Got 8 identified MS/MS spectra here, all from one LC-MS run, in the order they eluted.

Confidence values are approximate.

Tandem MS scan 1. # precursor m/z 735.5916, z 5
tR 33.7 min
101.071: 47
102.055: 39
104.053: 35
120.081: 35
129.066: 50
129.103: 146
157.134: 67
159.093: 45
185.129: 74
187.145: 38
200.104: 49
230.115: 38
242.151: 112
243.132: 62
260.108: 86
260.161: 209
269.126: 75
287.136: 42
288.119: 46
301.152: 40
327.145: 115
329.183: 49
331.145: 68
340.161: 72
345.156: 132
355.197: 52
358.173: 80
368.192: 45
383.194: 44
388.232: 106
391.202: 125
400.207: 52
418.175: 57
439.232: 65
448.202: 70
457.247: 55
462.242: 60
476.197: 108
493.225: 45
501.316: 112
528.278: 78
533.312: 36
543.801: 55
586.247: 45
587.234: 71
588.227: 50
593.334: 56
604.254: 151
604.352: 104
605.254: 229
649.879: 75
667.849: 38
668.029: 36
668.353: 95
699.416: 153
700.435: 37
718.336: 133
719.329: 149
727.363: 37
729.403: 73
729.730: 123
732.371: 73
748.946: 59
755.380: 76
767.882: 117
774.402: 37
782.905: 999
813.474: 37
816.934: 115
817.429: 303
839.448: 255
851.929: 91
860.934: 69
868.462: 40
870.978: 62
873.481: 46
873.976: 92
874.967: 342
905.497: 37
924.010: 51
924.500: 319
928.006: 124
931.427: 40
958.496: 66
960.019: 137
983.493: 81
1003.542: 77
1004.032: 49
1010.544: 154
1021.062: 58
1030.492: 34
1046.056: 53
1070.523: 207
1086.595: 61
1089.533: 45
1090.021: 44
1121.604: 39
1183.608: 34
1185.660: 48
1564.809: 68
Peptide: KGSLFAPGFKDADEAVSVNDEVVIVKDNEVLGVGR (prob. 99%)
Mods: none | Formula: C162H261N43O54 | Mass error: +5.9 ppm | Matched intensity: 24% | Bond coverage: 19 of 34 | Species: Methanococcus maripaludis | Measured neutral mass: 3672.922 Da
Assigned peaks: y4 at 388.232; y5 at 501.316; y9 at 958.496; y10 at 1086.595; y10++ at 543.801; y11 at 1185.660; y11++ at 593.334; y12++ at 649.879; y13++ at 699.416; y14++ at 748.946; y15++ at 813.474; y16++ at 870.978; y17++ at 928.006; y19++ at 1021.062; b5 at 533.312; b6 at 604.352; b9 at 905.497; b13++ at 667.849; b14++ at 732.371; b15++ at 767.882; b16++ at 817.429; b17++ at 860.934; b21++ at 1089.533; b17-H2O++ at 851.929; SVN internal at 301.152; FKD internal at 391.202; imm E at 102.055; imm F at 120.081
Likely interfering peptide: GAASAVAIPMSQGQFKIEMIR (3+), giving b2 at 129.066; b3 at 200.104; b4 at 287.136; b5 at 358.173; b6 at 457.247; b7 at 528.278; y13 at 1564.809

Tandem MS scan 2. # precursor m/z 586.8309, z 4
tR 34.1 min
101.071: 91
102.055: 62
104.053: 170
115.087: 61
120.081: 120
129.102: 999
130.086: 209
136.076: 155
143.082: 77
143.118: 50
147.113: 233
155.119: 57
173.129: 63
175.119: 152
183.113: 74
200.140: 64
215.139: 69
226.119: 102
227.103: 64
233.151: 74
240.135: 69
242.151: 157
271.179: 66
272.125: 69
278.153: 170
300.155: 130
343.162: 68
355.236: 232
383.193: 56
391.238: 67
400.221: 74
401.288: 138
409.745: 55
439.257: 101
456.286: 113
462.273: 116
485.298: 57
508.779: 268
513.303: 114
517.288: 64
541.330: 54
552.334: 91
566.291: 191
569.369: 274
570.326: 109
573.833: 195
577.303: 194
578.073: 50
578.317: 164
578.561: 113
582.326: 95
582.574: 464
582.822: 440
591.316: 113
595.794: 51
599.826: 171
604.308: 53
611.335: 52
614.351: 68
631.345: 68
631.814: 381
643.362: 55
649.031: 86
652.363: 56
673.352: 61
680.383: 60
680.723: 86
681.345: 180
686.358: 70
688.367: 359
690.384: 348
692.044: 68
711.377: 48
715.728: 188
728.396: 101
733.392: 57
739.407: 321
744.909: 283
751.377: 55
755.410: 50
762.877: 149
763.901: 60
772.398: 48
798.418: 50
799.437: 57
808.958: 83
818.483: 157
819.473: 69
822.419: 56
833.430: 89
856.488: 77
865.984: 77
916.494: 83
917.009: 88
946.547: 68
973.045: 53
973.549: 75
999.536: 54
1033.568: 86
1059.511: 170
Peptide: KAAELTNKINDLSQKLDALMK (prob. 99%)
Mods: none | Formula: C101H178N28O33S | Mass error: +4.8 ppm | Matched intensity: 64% | Bond coverage: 20 of 20 | Species: Methanococcus maripaludis | Measured neutral mass: 2343.294 Da
Assigned peaks: y1 at 147.113; y2 at 278.153; y3 at 391.238; y4 at 462.273; y5 at 577.303; y6 at 690.384; y7 at 818.483; y7++ at 409.745; y8 at 946.547; y9 at 1033.568; y9++ at 517.288; y10++ at 573.833; y11++ at 631.345; y12++ at 688.367; y13++ at 744.909; y14++ at 808.958; y15++ at 865.984; y16++ at 916.494; y16+++ at 611.335; y17++ at 973.045; y17+++ at 649.031; y18+++ at 692.044; y19+++ at 715.728; y20+++ at 739.407; b2 at 200.140; b3 at 271.179; b4 at 400.221; b5 at 513.303; b6 at 614.351; b7 at 728.396; b8 at 856.488; b9++ at 485.298; b11++ at 599.826; b14++ at 763.901; b20+++ at 733.392; y1-H2O at 129.102; y1-NH3 at 130.086; y6-NH3 at 673.352; y9-NH3++ at 508.779; b2-NH3 at 183.113; b4-NH3 at 383.193; b7-NH3 at 711.377; b11-NH3++ at 591.316; b14-NH3++ at 755.410; prec-H2O++++ at 582.326; prec-NH3++++ at 582.574; AA-CO internal at 115.087; AA internal at 143.082; LT internal at 215.139; AAE internal at 272.125; LDA internal at 300.155; IND internal at 343.162; imm Q at 101.071; imm E at 102.055; imm M at 104.053; prec-NH3++++ 13C at 582.822; y17++ 13C at 973.549

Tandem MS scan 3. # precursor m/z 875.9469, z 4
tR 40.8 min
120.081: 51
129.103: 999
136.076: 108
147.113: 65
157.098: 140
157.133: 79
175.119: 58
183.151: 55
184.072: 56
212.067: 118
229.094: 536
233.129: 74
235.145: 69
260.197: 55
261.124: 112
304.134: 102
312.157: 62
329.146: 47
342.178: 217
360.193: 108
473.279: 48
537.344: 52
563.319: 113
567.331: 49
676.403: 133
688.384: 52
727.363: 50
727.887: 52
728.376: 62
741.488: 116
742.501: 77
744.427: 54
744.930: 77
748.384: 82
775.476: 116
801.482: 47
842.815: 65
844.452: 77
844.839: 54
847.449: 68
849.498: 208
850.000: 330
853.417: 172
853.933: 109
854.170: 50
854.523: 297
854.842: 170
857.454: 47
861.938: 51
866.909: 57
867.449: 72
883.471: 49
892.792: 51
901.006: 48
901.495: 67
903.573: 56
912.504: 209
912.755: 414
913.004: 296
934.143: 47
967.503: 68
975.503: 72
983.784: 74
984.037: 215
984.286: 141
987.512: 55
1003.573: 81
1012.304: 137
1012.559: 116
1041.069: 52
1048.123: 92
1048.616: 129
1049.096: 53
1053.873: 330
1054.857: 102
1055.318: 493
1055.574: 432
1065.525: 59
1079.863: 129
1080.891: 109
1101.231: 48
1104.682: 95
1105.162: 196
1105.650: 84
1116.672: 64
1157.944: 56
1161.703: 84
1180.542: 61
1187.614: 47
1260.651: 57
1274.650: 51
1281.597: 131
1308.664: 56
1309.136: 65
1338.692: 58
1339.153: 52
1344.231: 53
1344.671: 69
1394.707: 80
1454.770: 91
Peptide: NNIPYVLAGSIRDDGPIPDVITDSMVAQDKMR (prob. 90%)
Mods: none | Formula: C150H246N42O50S2 | Mass error: +4.2 ppm | Matched intensity: 17% | Bond coverage: 11 of 31 | Species: Methanococcus maripaludis | Measured neutral mass: 3499.758 Da
Assigned peaks: y1 at 175.119; y6 at 748.384; y7 at 847.449; y9 at 1065.525; y10 at 1180.542; y11 at 1281.597; y15++ at 853.417; y24++ at 1308.664; y26+++ at 934.143; y29+++ at 1053.873; b2 at 229.094; b3 at 342.178; b2-NH3 at 212.067; imm Y at 136.076

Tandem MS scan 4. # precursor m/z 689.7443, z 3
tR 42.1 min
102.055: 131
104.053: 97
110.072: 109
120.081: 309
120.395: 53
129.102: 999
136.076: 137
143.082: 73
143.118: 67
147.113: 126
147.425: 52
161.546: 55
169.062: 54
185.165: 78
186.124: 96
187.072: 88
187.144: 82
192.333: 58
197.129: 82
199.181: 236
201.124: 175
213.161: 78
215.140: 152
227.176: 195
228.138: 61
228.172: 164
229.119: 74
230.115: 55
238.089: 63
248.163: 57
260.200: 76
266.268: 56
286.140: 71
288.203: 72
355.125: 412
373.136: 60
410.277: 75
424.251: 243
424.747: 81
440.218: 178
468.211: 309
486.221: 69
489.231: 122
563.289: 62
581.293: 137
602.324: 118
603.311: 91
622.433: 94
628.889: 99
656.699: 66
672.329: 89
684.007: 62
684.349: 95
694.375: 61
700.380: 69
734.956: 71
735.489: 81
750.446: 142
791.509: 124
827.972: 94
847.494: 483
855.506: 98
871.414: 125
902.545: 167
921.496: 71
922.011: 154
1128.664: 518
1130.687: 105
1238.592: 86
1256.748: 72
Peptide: EGADLILVKPALPYLDIVK (prob. 99%)
Mods: none | Formula: C98H163N21O27 | Mass error: +4.0 ppm | Matched intensity: 50% | Bond coverage: 9 of 18 | Species: Methanococcus maripaludis | Measured neutral mass: 2066.211 Da
Assigned peaks: y1 at 147.113; y6 at 750.446; y7 at 847.494; y7++ at 424.251; y10 at 1128.664; y11 at 1256.748; y11++ at 628.889; y13++ at 734.956; y14++ at 791.509; b2 at 187.072; b4 at 373.136; b5 at 486.221; y1-H2O at 129.102; y2-H2O at 228.172; b2-H2O at 169.062; b4-H2O at 355.125; b5-H2O at 468.211; b6-H2O at 581.293; b7-H2O at 694.375; a1 at 102.055; a3 at 230.115; KPAL internal at 410.277; imm Y at 136.076

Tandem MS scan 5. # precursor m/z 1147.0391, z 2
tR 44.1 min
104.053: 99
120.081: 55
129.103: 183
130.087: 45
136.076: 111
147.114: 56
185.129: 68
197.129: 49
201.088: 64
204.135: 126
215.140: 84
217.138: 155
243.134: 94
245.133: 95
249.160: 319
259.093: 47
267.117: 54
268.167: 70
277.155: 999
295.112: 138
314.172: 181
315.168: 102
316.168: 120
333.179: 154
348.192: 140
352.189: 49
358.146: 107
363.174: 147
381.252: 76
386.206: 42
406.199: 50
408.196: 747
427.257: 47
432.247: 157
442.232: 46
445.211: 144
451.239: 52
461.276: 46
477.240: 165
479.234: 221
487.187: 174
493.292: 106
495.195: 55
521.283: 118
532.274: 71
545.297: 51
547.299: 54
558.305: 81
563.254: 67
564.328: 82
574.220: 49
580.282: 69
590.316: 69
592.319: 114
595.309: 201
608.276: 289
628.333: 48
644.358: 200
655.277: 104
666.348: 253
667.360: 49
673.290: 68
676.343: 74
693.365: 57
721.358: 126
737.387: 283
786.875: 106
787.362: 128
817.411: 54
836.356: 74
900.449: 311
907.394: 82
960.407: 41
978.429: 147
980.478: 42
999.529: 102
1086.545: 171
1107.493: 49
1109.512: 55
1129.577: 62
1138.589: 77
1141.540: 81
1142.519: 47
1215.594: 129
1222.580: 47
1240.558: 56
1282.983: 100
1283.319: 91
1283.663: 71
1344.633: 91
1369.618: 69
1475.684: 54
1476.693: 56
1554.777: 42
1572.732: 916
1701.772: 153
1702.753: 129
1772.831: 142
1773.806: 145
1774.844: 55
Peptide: LYMIAEPMEESVYAAYVEGK (prob. 90%)
Mods: none | Formula: C104H157N21O33S2 | Mass error: -2.5 ppm | Matched intensity: 66% | Bond coverage: 18 of 19 | Species: Methanococcus maripaludis | Measured neutral mass: 2292.064 Da
Assigned peaks: y1 at 147.114; y2 at 204.135; y3 at 333.179; y4 at 432.247; y5 at 595.309; y6 at 666.348; y7 at 737.387; y8 at 900.449; y9 at 999.529; y10 at 1086.545; y11 at 1215.594; y12 at 1344.633; y13 at 1475.684; y14 at 1572.732; y14++ at 786.875; y15 at 1701.772; y16 at 1772.831; b2 at 277.155; b3 at 408.196; b4 at 521.283; b5 at 592.319; b6 at 721.358; y1-H2O at 129.103; y1-NH3 at 130.087; y3-H2O at 315.168; a2 at 249.160; a5 at 564.328; a6 at 693.365; IA internal at 185.129; AE internal at 201.088; MI-CO internal at 217.138; MI internal at 245.133; EE internal at 259.093; YM-CO internal at 267.117; YM internal at 295.112; IAE internal at 314.172; MIA internal at 316.168; EPM internal at 358.146; MIAE internal at 445.211; YMIA internal at 479.234; EPME internal at 487.187; PMEES internal at 574.220; PMEESV internal at 673.290; imm M at 104.053; imm Y at 136.076; y13 13C at 1476.693

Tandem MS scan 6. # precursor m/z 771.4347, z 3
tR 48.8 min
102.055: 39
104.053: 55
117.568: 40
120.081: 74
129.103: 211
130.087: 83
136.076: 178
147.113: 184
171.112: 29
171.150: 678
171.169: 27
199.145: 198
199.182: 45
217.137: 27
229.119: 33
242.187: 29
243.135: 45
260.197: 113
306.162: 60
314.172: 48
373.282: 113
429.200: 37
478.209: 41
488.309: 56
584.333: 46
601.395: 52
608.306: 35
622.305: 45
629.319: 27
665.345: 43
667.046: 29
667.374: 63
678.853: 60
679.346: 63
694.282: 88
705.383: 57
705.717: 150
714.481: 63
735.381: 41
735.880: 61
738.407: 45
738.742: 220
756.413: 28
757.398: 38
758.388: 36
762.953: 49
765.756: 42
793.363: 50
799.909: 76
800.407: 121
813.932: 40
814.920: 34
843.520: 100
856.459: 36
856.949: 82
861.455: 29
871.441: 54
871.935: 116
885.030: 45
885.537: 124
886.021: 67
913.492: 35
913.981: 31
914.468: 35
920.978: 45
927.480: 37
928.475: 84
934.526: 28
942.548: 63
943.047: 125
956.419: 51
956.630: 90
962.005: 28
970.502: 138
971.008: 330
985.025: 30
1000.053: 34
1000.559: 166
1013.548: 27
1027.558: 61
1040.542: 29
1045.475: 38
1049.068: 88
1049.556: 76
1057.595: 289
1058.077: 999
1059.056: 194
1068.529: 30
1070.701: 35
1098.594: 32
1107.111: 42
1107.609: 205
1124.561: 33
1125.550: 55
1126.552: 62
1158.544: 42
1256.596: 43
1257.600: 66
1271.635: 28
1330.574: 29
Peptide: VVDDDSKREQALLELLDLLK (prob. 99%)
Mods: none | Formula: C101H174N26O35 | Mass error: +8.1 ppm | Matched intensity: 37% | Bond coverage: 14 of 19 | Species: Methanococcus maripaludis | Measured neutral mass: 2311.282 Da
Assigned peaks: y1 at 147.113; y2 at 260.197; y3 at 373.282; y4 at 488.309; y5 at 601.395; y6 at 714.481; y7 at 843.520; y15++ at 885.030; y16++ at 942.548; y17++ at 1000.053; y17+++ at 667.046; y18+++ at 705.383; y19++ at 1107.111; y19+++ at 738.407; b2 at 199.145; b3 at 314.172; b4 at 429.200; b11++ at 622.305; b12++ at 678.853; b13++ at 735.381; b14++ at 799.909; b15++ at 856.459; b17++ at 970.502; y1-H2O at 129.103; y1-NH3 at 130.087; y2-H2O at 242.187; y18-NH3++ at 1049.068; y19-NH3++ at 1098.594; b17-NH3++ at 962.005; a2 at 171.150; prec-NH3+++ at 765.756; imm E at 102.055; b13++ 13C at 735.880; b14++ 13C at 800.407; y16++ 13C at 943.047

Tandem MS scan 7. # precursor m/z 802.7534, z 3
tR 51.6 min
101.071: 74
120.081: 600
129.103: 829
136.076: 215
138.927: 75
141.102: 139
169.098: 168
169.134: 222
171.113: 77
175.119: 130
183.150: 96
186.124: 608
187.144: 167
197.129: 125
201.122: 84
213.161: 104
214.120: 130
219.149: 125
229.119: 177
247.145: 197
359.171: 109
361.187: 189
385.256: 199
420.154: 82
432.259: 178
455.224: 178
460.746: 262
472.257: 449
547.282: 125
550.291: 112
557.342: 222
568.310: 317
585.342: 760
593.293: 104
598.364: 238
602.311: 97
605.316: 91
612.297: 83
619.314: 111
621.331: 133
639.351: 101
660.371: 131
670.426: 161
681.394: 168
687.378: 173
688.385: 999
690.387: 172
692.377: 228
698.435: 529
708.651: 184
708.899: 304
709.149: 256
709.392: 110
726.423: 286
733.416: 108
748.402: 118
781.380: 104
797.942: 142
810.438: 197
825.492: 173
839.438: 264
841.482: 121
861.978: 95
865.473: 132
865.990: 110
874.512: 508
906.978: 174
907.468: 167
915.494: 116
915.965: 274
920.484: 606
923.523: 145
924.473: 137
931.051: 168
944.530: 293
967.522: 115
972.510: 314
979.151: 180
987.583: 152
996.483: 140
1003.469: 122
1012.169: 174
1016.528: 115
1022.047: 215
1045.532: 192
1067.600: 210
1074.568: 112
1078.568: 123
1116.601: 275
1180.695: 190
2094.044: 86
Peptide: VFNVVDLDPFGSPVPYLDSGIR (prob. 90%)
Mods: none | Formula: C112H168N26O33 | Mass error: +4.8 ppm | Matched intensity: 19% | Bond coverage: 10 of 21 | Species: Methanococcus maripaludis | Measured neutral mass: 2405.238 Da
Assigned peaks: y1 at 175.119; y4 at 432.259; y5 at 547.282; y6 at 660.371; y8 at 920.484; y8++ at 460.746; y10 at 1116.601; y11++ at 602.311; y17++ at 924.473; b2 at 247.145; b3 at 361.187; y10-NH3++ at 550.291; y17-NH3++ at 915.965; a2 at 219.149; imm F at 120.081; imm Y at 136.076

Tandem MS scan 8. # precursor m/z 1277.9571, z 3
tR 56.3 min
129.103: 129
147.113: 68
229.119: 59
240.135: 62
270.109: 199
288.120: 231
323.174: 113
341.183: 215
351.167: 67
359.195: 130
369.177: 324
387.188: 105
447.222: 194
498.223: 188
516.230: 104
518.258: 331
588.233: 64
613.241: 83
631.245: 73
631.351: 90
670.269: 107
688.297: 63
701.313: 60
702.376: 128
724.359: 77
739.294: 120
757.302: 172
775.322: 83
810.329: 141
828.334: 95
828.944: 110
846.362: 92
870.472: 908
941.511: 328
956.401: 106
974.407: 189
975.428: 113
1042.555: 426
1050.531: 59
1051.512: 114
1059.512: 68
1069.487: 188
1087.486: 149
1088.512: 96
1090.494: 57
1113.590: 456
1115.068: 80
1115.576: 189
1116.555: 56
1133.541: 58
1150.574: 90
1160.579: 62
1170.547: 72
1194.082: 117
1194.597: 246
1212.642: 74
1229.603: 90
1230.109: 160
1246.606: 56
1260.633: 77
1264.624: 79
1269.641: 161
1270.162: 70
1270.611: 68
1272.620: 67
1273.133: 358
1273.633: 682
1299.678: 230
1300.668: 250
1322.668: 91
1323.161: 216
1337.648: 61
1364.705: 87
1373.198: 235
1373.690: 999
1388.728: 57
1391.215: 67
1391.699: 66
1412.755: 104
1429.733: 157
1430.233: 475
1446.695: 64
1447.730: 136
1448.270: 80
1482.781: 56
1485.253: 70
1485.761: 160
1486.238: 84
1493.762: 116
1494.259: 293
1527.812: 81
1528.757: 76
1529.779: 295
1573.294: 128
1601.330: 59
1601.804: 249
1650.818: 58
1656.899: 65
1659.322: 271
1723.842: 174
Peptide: EGTVEDGSAQITVSASAESDEIKDLWATAPAAIAGQDK (prob. 99%)
Mods: none | Formula: C162H259N43O64 | Mass error: +4.2 ppm | Matched intensity: 64% | Bond coverage: 26 of 37 | Species: Methanococcus maripaludis | Measured neutral mass: 3830.849 Da
Assigned peaks: y1 at 147.113; y4 at 447.222; y5 at 518.258; y6 at 631.351; y7 at 702.376; y9 at 870.472; y10 at 941.511; y11 at 1042.555; y12 at 1113.590; y13 at 1299.678; y14 at 1412.755; y20++ at 1050.531; y21++ at 1115.068; y22++ at 1150.574; y23++ at 1194.082; y24++ at 1229.603; y25++ at 1273.133; y26++ at 1322.668; y27++ at 1373.198; y28++ at 1429.733; y29++ at 1493.762; y32++ at 1601.330; b3 at 288.120; b4 at 387.188; b5 at 516.230; b6 at 631.245; b8 at 775.322; b9 at 846.362; b10 at 974.407; b11 at 1087.486; y1-H2O at 129.103; y25-NH3++ at 1264.624; y29-NH3++ at 1485.253; b3-H2O at 270.109; b4-H2O at 369.177; b5-H2O at 498.223; b6-H2O at 613.241; b7-H2O at 670.269; b8-H2O at 757.302; b9-H2O at 828.334; b10-H2O at 956.401; b11-H2O at 1069.487; b12-H2O at 1170.547; a4 at 359.195; VE internal at 229.119; APA internal at 240.135; ATAP internal at 341.183; y21++ 13C at 1115.576; y24++ 13C at 1230.109; y25++ 13C at 1273.633; y26++ 13C at 1323.161; y28++ 13C at 1430.233; y29-NH3++ 13C at 1485.761; y29++ 13C at 1494.259

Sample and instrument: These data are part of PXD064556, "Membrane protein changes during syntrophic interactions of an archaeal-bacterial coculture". Species in the dataset: Nitratidesulfovibrio vulgaris str. Hildenborough and Methanococcus maripaludis S2. Conditions of this sample: treatment: monoculture; material: whole cells; medium: CCMA medium, anaerobic, 37 °C; time: stationary phase. Cleaved with trypsin. Tandem mass spectra were obtained on Orbitrap Exploris 480 by means of HCD fragmentation.